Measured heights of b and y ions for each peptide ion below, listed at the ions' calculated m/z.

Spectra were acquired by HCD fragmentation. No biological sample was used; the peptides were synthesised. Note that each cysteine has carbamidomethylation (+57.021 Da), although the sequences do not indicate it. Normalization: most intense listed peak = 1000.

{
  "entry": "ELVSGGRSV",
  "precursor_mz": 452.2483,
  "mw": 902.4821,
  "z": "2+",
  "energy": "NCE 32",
  "mz_array": [118.09,205.12,243.13,281.65,331.19,342.20,418.24,475.26,562.29,661.36],
  "intensity_array": [20,10,210,20,10,10,50,390,1000,460],
  "label": ["y1","y2","b2","y6^2","y7^2","b3","y4","y5","y6","y7"]
}

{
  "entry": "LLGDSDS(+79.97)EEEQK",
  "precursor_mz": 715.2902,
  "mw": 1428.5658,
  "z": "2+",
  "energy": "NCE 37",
  "mz_array": [147.11,227.18,275.17,404.21,533.26,662.30,944.32],
  "intensity_array": [1000,820,420,440,580,310,230],
  "label": ["y1","b2","y2","y3","y4","y5","y7"]
}

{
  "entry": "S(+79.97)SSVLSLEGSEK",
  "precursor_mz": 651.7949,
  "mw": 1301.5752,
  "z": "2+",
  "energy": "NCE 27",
  "mz_array": [147.11,255.04,276.16,342.07,363.19,420.21,441.14,549.25,554.22,662.34,749.37,862.45,961.52,1048.55],
  "intensity_array": [60,110,30,90,30,180,90,240,10,180,810,1000,290,70],
  "label": ["y1","b2","y2","b3","y3","y4","b4","y5","b5","y6","y7","y8","y9","y10"]
}

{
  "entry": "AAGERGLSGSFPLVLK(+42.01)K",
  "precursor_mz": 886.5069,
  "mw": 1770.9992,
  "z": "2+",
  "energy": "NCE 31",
  "mz_array": [147.11,200.10,317.22,430.30,485.25,517.26,529.37,565.78,622.33,655.35,671.86,722.44,739.51,742.38,799.41,813.45,1033.51,1117.66,1130.56,1243.64,1287.77,1342.71,1455.80,1625.90],
  "intensity_array": [190,30,1000,600,70,110,220,490,350,40,110,80,300,30,60,30,900,30,30,600,30,710,600,220],
  "label": ["y1","b3","y2","y3","b5","b11^2","y4","b12^2","b13^2","b7","b14^2","y13^2","y6","b8","b9","b16^2","b11","y10","b12","b13","y12","b14","b15","b16"]
}

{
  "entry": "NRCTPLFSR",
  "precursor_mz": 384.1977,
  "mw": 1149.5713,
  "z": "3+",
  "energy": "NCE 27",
  "mz_array": [175.12,205.11,216.09,262.15,266.62,271.15,310.18,315.14,409.22,431.18,522.30,532.23,619.36,742.37],
  "intensity_array": [120,30,10,160,50,70,130,90,1000,90,360,460,390,40],
  "label": ["y1","y3^2","b3^2","y2","b4^2","b2","y5^2","b5^2","y3","b3","y4","b4","y5","b6"]
}

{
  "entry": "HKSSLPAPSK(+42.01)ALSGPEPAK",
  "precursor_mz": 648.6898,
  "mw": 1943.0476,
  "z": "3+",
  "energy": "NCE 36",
  "mz_array": [147.11,218.15,266.16,315.20,325.68,353.19,444.25,538.30,541.30,553.31,573.82,598.32,612.34,650.36,685.35,721.40,798.44,869.47,905.48,1039.58,1126.61,1223.66],
  "intensity_array": [330,120,190,1000,50,30,40,60,240,260,120,580,250,40,830,410,520,600,40,200,260,210],
  "label": ["y1","y2","b2","y3","b6^2","b3","y4","b10^2","y5","b5","b11^2","y6","y12^2","b6","y7","b7","y8","y9","b9","y10","y11","y12"]
}

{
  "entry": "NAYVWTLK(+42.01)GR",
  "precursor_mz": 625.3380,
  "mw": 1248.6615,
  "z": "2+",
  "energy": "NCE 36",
  "mz_array": [175.12,186.09,232.14,349.15,401.73,402.25,448.22,515.33,616.38,802.46,901.53,1064.59],
  "intensity_array": [60,270,80,610,10,80,20,150,370,1000,570,250],
  "label": ["y1","b2","y2","b3","y6^2","y3","b4","y4","y5","y6","y7","y8"]
}

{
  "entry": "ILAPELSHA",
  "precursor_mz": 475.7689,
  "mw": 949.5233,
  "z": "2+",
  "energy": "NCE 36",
  "mz_array": [227.11,227.18,298.21,314.15,327.17,362.68,427.23,556.27,653.33,724.36,837.45],
  "intensity_array": [680,1000,60,530,570,20,390,220,590,310,60],
  "label": ["y2","b2","b3","y3","y6^2","y7^2","y4","y5","y6","y7","y8"]
}

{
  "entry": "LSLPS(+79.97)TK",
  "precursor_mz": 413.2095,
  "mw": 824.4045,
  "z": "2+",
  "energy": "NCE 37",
  "mz_array": [147.11,201.12,248.16,256.61,415.16,512.21,625.30,712.33],
  "intensity_array": [980,1000,770,120,80,170,80,90],
  "label": ["y1","b2","y2","y4^2","y3","y4","y5","y6"]
}

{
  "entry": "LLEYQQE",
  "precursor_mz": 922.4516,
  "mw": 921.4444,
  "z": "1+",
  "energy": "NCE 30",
  "mz_array": [148.06,227.18,276.12,356.22,404.18,519.28,567.24,647.34],
  "intensity_array": [130,1000,440,840,130,190,100,160],
  "label": ["y1","b2","y2","b3","y3","b4","y4","b5"]
}

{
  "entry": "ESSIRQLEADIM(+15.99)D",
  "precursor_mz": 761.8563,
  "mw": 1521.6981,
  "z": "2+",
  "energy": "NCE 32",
  "mz_array": [217.08,281.08,394.16,472.25,565.28,573.30,701.36,814.44,943.48,1014.52,1129.55,1242.63],
  "intensity_array": [220,600,90,40,90,50,40,90,180,110,1000,230],
  "label": ["b2","y2","y3","b8^2","b10^2","b5","b6","b7","b8","b9","b10","b11"]
}

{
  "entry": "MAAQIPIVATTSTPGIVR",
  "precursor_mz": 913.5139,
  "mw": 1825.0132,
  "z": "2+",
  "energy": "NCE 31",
  "mz_array": [175.12,203.08,274.12,274.19,402.18,515.26,541.35,642.39,656.39,729.43,830.47,931.52,1002.56,1101.63,1214.71,1311.76,1424.85],
  "intensity_array": [20,130,100,10,290,90,60,20,20,30,40,80,140,90,30,1000,50],
  "label": ["y1","b2","b3","y2","b4","b5","y5","y6","y13^2","y7","y8","y9","y10","y11","y12","y13","y14"]
}

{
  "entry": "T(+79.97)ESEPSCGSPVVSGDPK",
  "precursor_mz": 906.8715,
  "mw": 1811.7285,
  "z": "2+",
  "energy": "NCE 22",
  "mz_array": [244.17,311.06,416.21,503.25,527.14,602.31,643.81,708.33,751.84,798.44,885.47,942.49,1015.31,1102.52,1189.55,1286.60,1310.50],
  "intensity_array": [550,40,80,260,140,110,930,280,280,270,80,200,40,100,80,1000,50],
  "label": ["y2","b2","y4","y5","b4","y6","y13^2","y14^2","y15^2","y8","y9","y10","b9","y11","y12","y13","b12"]
}

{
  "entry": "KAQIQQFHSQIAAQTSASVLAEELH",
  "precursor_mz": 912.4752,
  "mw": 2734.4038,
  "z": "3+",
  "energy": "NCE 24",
  "mz_array": [156.08,269.16,598.28,598.81,655.35,690.87,711.37,726.39,790.42,840.94,884.46,897.47,919.98,968.50,1055.54,1069.57,1156.58],
  "intensity_array": [833,167,167,500,667,1000,333,667,667,500,333,333,333,333,333,167,500],
  "label": ["y1","y2","y5","b10^2","b11^2","b12^2","y6","b13^2","b14^2","b15^2","b16^2","y8","b17^2","y9","y10","b20^2","y11"]
}